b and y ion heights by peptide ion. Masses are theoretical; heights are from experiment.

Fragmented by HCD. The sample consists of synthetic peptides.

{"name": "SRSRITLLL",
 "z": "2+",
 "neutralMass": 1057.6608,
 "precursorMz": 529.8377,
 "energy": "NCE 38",
 "peaks": [[132.102, 85, "y1"], [244.140, 88, "b2"], [245.186, 96, "y2"], [351.206, 43, "b6^2"], [407.748, 70, "b7^2"], [464.290, 100, "b8^2"], [487.274, 12, "b4"], [814.489, 26, "b7"], [815.535, 70, "y7"]]}

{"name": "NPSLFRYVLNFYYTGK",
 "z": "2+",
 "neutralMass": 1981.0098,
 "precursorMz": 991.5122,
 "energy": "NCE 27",
 "peaks": [[147.113, 25, "y1"], [204.134, 57, "y2"], [212.103, 11, "b2"], [305.182, 100, "y3"], [468.245, 81, "y4"], [489.264, 6, "b8^2"], [602.827, 55, "b10^2"], [631.309, 46, "y5"], [676.362, 45, "b11^2"], [715.389, 11, "b6"], [757.893, 13, "b12^2"], [778.377, 25, "y6"], [878.452, 10, "b7"], [885.964, 11, "y14^2"], [889.949, 13, "b14^2"], [892.420, 29, "y7"], [934.491, 16, "y15^2"], [977.520, 41, "b8"], [1005.504, 22, "y8"], [1090.604, 47, "b9"], [1204.647, 40, "b10"], [1351.716, 49, "b11"], [1514.779, 65, "b12"], [1570.805, 9, "y12"], [1677.842, 50, "b13"], [1778.890, 20, "b14"]]}

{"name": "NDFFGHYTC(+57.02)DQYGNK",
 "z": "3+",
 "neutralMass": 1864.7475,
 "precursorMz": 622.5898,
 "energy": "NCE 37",
 "peaks": [[147.113, 99, "y1"], [230.077, 100, "b2"], [261.156, 48, "y2"], [318.177, 87, "y3"], [481.241, 77, "y4"], [609.299, 18, "y5"], [643.267, 21, "y10^2"], [724.326, 41, "y6"], [884.357, 29, "y7"], [985.404, 88, "y8"], [1148.468, 29, "y9"]]}

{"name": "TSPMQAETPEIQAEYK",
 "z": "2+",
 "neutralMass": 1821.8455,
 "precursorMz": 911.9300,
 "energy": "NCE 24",
 "peaks": [[147.113, 2, "y1"], [189.087, 1, "b2"], [286.140, 2, "b3"], [310.176, 7, "y2"], [417.180, 4, "b4"], [439.219, 3, "y3"], [489.251, 1, "y8^2"], [510.256, 5, "y4"], [545.239, 5, "b5"], [616.276, 6, "b6"], [638.314, 7, "y5"], [703.844, 4, "y12^2"], [745.319, 5, "b7"], [751.398, 3, "y6"], [769.364, 2, "y13^2"], [817.890, 100, "y14^2"], [846.366, 6, "b8"], [861.406, 4, "y15^2"], [880.441, 1, "y7"], [977.494, 42, "y8"], [1072.462, 1, "b10"], [1078.542, 21, "y9"], [1185.546, 2, "b11"], [1207.584, 20, "y10"], [1278.621, 25, "y11"], [1313.604, 1, "b12"], [1384.641, 1, "b13"], [1406.680, 8, "y12"], [1513.684, 1, "b14"], [1537.720, 2, "y13"], [1634.773, 2, "y14"]]}

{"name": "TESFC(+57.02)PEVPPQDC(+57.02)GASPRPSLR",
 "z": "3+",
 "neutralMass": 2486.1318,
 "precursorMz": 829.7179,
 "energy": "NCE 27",
 "peaks": [[175.119, 3, "y1"], [231.098, 7, "b2"], [318.130, 5, "b3"], [465.198, 3, "b4"], [550.785, 4, "y10^2"], [625.229, 2, "b5"], [672.328, 2, "y12^2"], [720.854, 5, "y13^2"], [769.381, 86, "y14^2"], [818.915, 11, "y15^2"], [883.436, 4, "y16^2"], [931.963, 100, "y17^2"], [950.392, 2, "b8"], [1011.978, 18, "y18^2"], [1085.512, 5, "y19^2"], [1100.563, 5, "y10"], [1129.028, 8, "y20^2"]]}

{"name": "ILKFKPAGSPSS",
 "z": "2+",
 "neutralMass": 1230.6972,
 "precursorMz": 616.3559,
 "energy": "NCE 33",
 "peaks": [[106.050, 3, "y1"], [193.082, 7, "y2"], [227.175, 28, "b2"], [290.135, 100, "y3"], [355.270, 10, "b3"], [364.247, 1, "b6^2"], [377.167, 7, "y4"], [434.188, 2, "y5"], [471.792, 3, "b9^2"], [502.339, 25, "b4"], [503.272, 56, "y10^2"], [505.225, 2, "y6"], [520.319, 7, "b10^2"], [559.814, 21, "y11^2"], [563.835, 9, "b11^2"], [602.278, 58, "y7"], [630.434, 7, "b5"], [727.487, 2, "b6"], [730.373, 21, "y8"], [798.524, 4, "b7"], [855.545, 4, "b8"], [877.441, 51, "y9"], [942.577, 41, "b9"], [1005.536, 59, "y10"], [1118.620, 9, "y11"]]}

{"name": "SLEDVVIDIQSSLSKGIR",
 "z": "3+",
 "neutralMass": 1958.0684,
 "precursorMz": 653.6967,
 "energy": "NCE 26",
 "peaks": [[175.119, 1, "y1"], [201.123, 32, "b2"], [330.166, 7, "b3"], [345.224, 2, "y3"], [424.253, 1, "y8^2"], [445.193, 11, "b4"], [473.319, 1, "y4"], [488.283, 2, "y9^2"], [544.261, 10, "b5"], [544.825, 5, "y10^2"], [560.352, 2, "y5"], [602.338, 18, "y11^2"], [643.330, 3, "b6"], [658.880, 45, "y12^2"], [673.436, 1, "y6"], [708.414, 71, "y13^2"], [756.414, 1, "b7"], [757.949, 20, "y14^2"], [760.468, 2, "y7"], [815.462, 51, "y15^2"], [847.500, 4, "y8"], [879.983, 100, "y16^2"], [936.525, 1, "y17^2"], [975.558, 4, "y9"], [1088.642, 1, "y10"], [1203.669, 4, "y11"], [1316.753, 1, "y12"]]}

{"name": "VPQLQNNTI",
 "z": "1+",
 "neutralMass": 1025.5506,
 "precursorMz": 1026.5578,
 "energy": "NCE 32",
 "peaks": [[197.128, 44, "b2"], [325.187, 100, "b3"], [438.271, 93, "b4"], [461.235, 8, "y4"], [566.330, 77, "b5"], [589.294, 15, "y5"], [680.373, 40, "b6"], [702.378, 8, "y6"], [794.416, 32, "b7"], [895.463, 11, "b8"], [927.489, 49, "y8"]]}

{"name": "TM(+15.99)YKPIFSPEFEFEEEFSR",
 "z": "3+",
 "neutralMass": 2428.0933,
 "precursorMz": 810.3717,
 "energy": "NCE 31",
 "peaks": [[175.119, 36, "y1"], [249.090, 35, "b2"], [262.151, 19, "y2"], [409.219, 39, "y3"], [412.154, 14, "b3"], [492.747, 9, "b8^2"], [538.262, 32, "y4"], [540.249, 7, "b4"], [541.273, 17, "b9^2"], [605.794, 16, "b10^2"], [667.305, 63, "y5"], [679.328, 8, "b11^2"], [723.315, 24, "y11^2"], [743.850, 6, "b12^2"], [750.385, 16, "b6"], [796.347, 68, "y6"], [943.416, 100, "y7"], [984.486, 37, "b8"], [1072.458, 53, "y8"], [1210.581, 12, "b10"], [1219.527, 46, "y9"], [1348.569, 10, "y10"], [1445.622, 15, "y11"]]}

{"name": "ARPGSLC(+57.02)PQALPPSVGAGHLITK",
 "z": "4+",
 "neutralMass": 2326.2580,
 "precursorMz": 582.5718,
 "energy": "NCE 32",
 "peaks": [[147.113, 7, "y1"], [228.146, 7, "b2"], [248.160, 9, "y2"], [291.672, 5, "b6^2"], [306.197, 1, "y5^2"], [361.245, 3, "y3"], [371.687, 18, "b7^2"], [392.896, 7, "y12^3"], [398.737, 3, "y8^2"], [420.213, 3, "b8^2"], [448.272, 3, "y9^2"], [469.252, 8, "b5"], [474.329, 2, "y4"], [484.243, 10, "b9^2"], [519.761, 17, "b10^2"], [529.307, 12, "y16^3"], [540.314, 11, "y11^2"], [576.303, 5, "b11^2"], [582.336, 48, "b6"], [582.650, 6, "y17^3"], [588.840, 100, "y12^2"], [645.382, 4, "y13^2"], [668.409, 4, "y6"], [673.356, 3, "b13^2"], [680.901, 2, "y14^2"], [739.446, 2, "y7"], [742.366, 43, "b7"], [793.457, 4, "y16^2"], [796.468, 12, "y8"], [895.536, 3, "y9"], [967.478, 2, "b9"], [982.568, 5, "y10"], [1038.515, 4, "b10"], [1079.621, 7, "y11"], [1151.599, 2, "b11"], [1176.674, 17, "y12"]]}

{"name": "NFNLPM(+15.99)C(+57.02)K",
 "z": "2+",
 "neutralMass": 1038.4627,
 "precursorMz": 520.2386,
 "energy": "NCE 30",
 "peaks": [[147.113, 9, "y1"], [262.119, 47, "b2"], [276.119, 1, "y4^2"], [307.143, 14, "y2"], [376.162, 21, "b3"], [454.179, 8, "y3"], [463.217, 1, "y7^2"], [489.246, 6, "b4"], [551.232, 100, "y4"], [664.316, 21, "y5"], [778.359, 42, "y6"], [925.427, 1, "y7"]]}